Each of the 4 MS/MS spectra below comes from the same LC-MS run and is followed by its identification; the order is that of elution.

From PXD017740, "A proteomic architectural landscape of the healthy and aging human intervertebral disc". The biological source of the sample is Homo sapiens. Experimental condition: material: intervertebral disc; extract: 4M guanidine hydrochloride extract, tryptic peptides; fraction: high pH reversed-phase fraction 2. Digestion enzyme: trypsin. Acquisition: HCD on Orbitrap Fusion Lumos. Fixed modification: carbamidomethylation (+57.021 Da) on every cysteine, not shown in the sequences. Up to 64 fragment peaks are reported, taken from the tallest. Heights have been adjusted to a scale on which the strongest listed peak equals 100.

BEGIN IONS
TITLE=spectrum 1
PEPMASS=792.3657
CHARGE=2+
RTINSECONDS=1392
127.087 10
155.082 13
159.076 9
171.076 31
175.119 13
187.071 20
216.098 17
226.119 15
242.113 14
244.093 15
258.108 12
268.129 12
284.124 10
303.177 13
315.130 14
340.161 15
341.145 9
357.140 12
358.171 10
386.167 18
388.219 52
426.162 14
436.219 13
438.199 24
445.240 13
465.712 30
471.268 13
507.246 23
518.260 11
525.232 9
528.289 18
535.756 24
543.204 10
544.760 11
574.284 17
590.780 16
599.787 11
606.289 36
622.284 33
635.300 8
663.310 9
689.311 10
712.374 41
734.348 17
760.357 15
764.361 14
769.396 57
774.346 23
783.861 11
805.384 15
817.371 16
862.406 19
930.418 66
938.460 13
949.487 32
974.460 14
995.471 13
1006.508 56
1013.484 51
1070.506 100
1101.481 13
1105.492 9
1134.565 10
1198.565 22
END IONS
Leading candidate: GEAGAQGPM(ox)GPSGPAGAR (99%)
Labelled peaks: 1070.506: y12 | 769.396: y9 | 1006.508: y12-CH4SO | 1013.484: y11 | 712.374: y8 | 949.487: y11-CH4SO | 535.756: y12^2+ | 507.246: y11^2+ | 1198.565: y13 | 187.071: b2 | 528.289: y6 | 386.167: b5 | 590.780: y13-H2O^2+ | 226.119: int(GPA) | 242.113: int(GPS) | 315.130: b4 | 995.471: y11-H2O | 303.177: y3 | 471.268: y5 | 175.119: y1 | 258.108: b3 | 599.787: y13^2+ | 1134.565: y13-CH4SO | 358.171: a5 | 159.076: a2 | 635.300: y14^2+

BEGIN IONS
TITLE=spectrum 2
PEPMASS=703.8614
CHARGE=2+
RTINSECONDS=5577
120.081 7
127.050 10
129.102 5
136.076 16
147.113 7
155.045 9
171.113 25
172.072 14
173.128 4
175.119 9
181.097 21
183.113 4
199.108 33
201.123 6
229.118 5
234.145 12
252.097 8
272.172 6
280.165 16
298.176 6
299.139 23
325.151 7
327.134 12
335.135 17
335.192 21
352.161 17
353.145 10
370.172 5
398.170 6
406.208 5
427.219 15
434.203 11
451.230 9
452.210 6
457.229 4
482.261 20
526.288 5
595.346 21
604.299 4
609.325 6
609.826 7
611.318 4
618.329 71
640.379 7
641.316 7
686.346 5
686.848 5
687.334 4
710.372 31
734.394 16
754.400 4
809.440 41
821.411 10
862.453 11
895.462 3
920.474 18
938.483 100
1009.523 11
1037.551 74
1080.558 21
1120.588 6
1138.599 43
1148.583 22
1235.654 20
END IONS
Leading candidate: GNPTVEVDLFTSK (99%)
Labelled peaks: 938.483: y8 | 1037.551: y9 | 618.329: y11^2+ | 1138.599: y10 | 809.440: y7 | 199.108: int(PT) | 710.372: y6 | 171.113: int(PT-CO) | 595.346: y5 | 335.192: y3 | 181.097: int(PT-H2O) | 482.261: y4 | 1235.654: y11 | 920.474: y8-H2O | 352.161: b4-H2O | 280.165: int(PTV-H2O) | 427.219: int(PTVE) | 172.072: b2 | 234.145: y2 | 353.145: b4-NH3 | 451.230: b5-H2O | 155.045: b2-NH3 | 252.097: b3-NH3 | 120.081: imm F | 641.316: int(PTVEVD) | 609.826: y11-H2O^2+ 13C | 147.113: y1 | 1120.588: y10-H2O | 452.210: b5-NH3 | 609.325: y11-H2O^2+ | 201.123: int(TV) | 298.176: int(PTV) | 229.118: int(VE) | 129.102: y1-H2O | 370.172: b4 | 526.288: int(PTVEV) | 173.128: int(TV-CO) | 457.229: int(EVDL) | 183.113: int(TV-H2O)

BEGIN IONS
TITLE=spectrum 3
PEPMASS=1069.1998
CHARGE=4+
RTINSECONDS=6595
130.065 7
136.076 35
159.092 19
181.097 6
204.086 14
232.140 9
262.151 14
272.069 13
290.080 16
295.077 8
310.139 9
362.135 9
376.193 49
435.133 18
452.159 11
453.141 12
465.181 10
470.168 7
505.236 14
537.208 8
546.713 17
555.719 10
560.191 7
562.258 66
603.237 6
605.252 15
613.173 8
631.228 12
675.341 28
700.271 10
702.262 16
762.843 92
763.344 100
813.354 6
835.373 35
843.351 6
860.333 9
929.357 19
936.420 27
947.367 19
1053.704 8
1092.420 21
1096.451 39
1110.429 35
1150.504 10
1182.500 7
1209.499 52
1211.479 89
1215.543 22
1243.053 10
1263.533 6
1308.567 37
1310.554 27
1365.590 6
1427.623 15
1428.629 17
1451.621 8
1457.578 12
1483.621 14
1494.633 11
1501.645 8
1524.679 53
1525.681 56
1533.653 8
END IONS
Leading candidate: CFDHAAGTSYVVGETWEKPYQGWM(ox)M(ox)VDCTCLGEGSGR (98%)
Labelled peaks: 1211.479: y11 | 562.258: y6 | 1209.499: b11 | 376.193: y4 | 1096.451: y10 | 1308.567: b12 | 835.373: y8 | 1110.429: b10 | 136.076: imm Y | 675.341: y7 | 936.420: y9 | 1310.554: y12 | 1092.420: b10-H2O | 947.367: b9 | 159.092: imm W | 929.357: b9-H2O | 546.713: b10-H2O^2+ | 702.262: b6 | 605.252: b11^2+ | 505.236: y5 | 1483.621: y25^2+ | 631.228: b5 | 1457.578: y13 | 1494.633: b14 | 1150.504: y20-CH4SO^2+ | 465.181: b9-H2O^2+ | 555.719: b10^2+ | 232.140: y2 | 362.135: int(M(ox)VD) | 860.333: b8 | 295.077: int(M(ox)M(ox)) | 1451.621: y25-CH4SO^2+ | 1182.500: y20^2+ | 560.191: b4 | 603.237: a5 | 1365.590: b13
Another precursor seems to contribute: ECYCPPDFPSALYCDSR, 2+, precursor 1068.92. Ions: 262.151: y2 | 290.080: b2 | 453.141: b3 | 537.208: y4 | 613.173: b4 | 700.271: y5 | 813.354: y6 | 1215.543: y10 | 1427.623: y12 | 1524.679: y13

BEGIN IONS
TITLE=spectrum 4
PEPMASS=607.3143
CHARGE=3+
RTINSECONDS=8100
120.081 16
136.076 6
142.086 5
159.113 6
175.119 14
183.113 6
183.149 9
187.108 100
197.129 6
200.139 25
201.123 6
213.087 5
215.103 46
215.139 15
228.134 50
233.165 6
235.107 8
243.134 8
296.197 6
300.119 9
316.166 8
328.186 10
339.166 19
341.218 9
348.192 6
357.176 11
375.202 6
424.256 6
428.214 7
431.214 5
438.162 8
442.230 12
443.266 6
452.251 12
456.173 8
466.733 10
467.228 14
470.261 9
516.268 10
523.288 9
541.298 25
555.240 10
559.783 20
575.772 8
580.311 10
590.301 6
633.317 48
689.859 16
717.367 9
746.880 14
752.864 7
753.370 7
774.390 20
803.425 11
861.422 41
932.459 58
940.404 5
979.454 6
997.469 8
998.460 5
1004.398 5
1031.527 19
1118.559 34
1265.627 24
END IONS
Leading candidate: DVLNIFSVASGHLYER (99%)
Labelled peaks: 187.108: a2 | 932.459: y8 | 228.134: int(LN) | 633.317: y11^2+ | 215.103: b2 | 861.422: y7 | 1118.559: y10 | 200.139: int(LN-CO) | 1265.627: y11 | 774.390: y6 | 559.783: y10^2+ | 1031.527: y9 | 120.081: imm F | 689.859: y12^2+ | 175.119: y1 | 467.228: y3 | 746.880: y13^2+ | 442.230: b4 | 803.425: y14^2+ | 466.733: y8^2+ | 328.186: b3 | 580.311: y4 | 516.268: y9^2+ | 341.218: int(LNI) | 717.367: y5 | 235.107: int(FS) | 136.076: imm Y | 348.192: int(IFS) | 375.202: int(NIF) | 431.214: y7^2+